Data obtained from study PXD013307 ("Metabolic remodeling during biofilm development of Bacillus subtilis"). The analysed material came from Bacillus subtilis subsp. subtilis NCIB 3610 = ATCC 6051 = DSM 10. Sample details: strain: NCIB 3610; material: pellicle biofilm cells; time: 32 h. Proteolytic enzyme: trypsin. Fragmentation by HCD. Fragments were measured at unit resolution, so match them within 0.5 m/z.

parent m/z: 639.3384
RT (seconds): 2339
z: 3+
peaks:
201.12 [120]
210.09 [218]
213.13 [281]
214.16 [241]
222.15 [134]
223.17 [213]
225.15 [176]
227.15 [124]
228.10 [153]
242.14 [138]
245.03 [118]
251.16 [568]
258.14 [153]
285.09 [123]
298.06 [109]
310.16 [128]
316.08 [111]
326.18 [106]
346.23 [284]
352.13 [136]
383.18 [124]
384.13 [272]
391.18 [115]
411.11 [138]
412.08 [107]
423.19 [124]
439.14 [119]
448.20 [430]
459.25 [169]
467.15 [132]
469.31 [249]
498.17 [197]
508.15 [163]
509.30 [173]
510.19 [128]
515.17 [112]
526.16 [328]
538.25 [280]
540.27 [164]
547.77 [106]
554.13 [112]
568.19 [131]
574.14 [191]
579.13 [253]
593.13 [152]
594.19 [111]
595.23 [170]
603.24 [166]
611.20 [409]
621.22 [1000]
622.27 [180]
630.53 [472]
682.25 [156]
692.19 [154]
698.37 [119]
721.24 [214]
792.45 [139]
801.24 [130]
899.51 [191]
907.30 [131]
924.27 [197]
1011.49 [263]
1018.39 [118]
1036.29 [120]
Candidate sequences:
1. KLNTQLSNPDLIMPGM[Oxidation]K (0.90)
Mods: oxidation on M16 | Chemical formula: C82H142N22O26S2 | Matched intensity: 12% | Backbone bonds with an ion: 6 of 16 | Taxon: Bacillus subtilis | Order not shown by the fragments: K1-L2, N3-L6, S7-N8, P9-L11, P14-K17
Interpreted peaks: y4 448.20, y5 579.13, y6 692.19, y9++ 509.30, b2 242.14, b6 698.37, b8 899.51